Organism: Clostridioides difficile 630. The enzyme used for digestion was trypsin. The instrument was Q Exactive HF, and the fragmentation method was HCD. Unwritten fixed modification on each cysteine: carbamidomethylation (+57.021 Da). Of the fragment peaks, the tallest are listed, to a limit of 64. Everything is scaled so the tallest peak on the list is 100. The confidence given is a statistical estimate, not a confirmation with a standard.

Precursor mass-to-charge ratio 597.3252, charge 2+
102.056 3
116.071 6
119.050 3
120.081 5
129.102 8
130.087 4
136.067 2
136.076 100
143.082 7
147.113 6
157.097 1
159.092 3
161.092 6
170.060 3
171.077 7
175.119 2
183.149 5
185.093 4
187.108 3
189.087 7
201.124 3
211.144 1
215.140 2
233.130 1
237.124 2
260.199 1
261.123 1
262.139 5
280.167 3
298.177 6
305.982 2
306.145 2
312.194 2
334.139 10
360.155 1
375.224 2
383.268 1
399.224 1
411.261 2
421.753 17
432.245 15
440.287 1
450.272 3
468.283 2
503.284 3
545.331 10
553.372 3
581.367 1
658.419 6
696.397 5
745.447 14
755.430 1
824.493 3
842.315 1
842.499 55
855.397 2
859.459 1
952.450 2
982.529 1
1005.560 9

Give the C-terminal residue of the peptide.
K = lysine.

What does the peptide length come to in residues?
Number of residues: 11.

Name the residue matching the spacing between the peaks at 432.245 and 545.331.
For a gap of 113.086, the match is leucine or isoleucine (L/I), with residue mass 113.084.

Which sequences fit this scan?
- STYPSLLGLDK (0.99)

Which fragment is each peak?
136.076 immonium Y; 842.499 y8; 421.753 y8(2+); 432.245 y4; 745.447 y7; 545.331 y5; 334.139 b3-H2O; 1005.560 y9; 129.102 y1-H2O; 171.077 b2-H2O; 189.087 b2; 147.113 y1; 161.092 a2; 298.177 internal PSL; 658.419 y6; 262.139 y2; 130.087 y1-NH3; 185.093 internal PS; 503.284 y9(2+); 280.167 internal PSL-H2O; 824.493 y8-H2O; 201.124 internal SL; 468.283 internal PSLLG; 411.261 internal PSLL; 375.224 y3; 581.367 internal PSLLGL; 157.097 internal PS-CO; 233.130 internal YP-CO; 261.123 internal YP; 399.224 internal LGLD